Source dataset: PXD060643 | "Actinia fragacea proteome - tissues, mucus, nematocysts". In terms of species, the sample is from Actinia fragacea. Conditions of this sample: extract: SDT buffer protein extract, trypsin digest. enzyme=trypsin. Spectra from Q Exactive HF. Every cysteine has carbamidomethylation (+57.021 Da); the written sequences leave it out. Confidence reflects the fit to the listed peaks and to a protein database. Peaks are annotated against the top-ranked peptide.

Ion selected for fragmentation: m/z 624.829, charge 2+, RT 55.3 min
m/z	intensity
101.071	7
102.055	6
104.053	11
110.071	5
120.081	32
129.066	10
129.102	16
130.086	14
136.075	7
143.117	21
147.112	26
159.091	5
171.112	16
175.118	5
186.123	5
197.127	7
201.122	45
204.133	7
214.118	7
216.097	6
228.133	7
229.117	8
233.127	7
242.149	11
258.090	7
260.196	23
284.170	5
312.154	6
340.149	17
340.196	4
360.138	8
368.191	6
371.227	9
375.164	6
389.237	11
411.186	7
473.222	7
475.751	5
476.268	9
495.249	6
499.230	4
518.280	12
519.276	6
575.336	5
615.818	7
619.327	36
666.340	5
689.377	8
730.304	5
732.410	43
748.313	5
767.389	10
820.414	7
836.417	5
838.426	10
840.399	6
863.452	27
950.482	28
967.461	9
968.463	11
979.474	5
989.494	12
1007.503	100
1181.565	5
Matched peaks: 101.07 = a2, 102.06 = imm. E, 104.05 = imm. M, 129.07 = b2, 129.10 = y1-H2O, 130.09 = y1-NH3, 143.12 = internal-GL-CO, 147.11 = y1, 171.11 = internal-GL, 228.13 = internal-GLG, 242.15 = b3, 260.20 = y2, 360.14 = internal-TEE, 368.19 = b5-H2O, 371.23 = y3-H2O, 389.24 = y3, 473.22 = internal-LTEE, 495.25 = y9-H2O^2, 499.23 = b6-H2O, 518.28 = y4, 615.82 = parent-H2O^2, 619.33 = y5, 732.41 = y6, 863.45 = y7, 950.48 = y8, 989.49 = y9-H2O, 1007.50 = y9
Top hit: AGLGSMLTEELK
Reliability: 99%
Also possible: none in contention
Chemical formula: C53H93N13O19S | Theoretical neutral mass: 1247.6431 Da | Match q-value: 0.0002 | Precursor neutral mass: 1247.643 Da | Residues the ladder does not order: A1-G2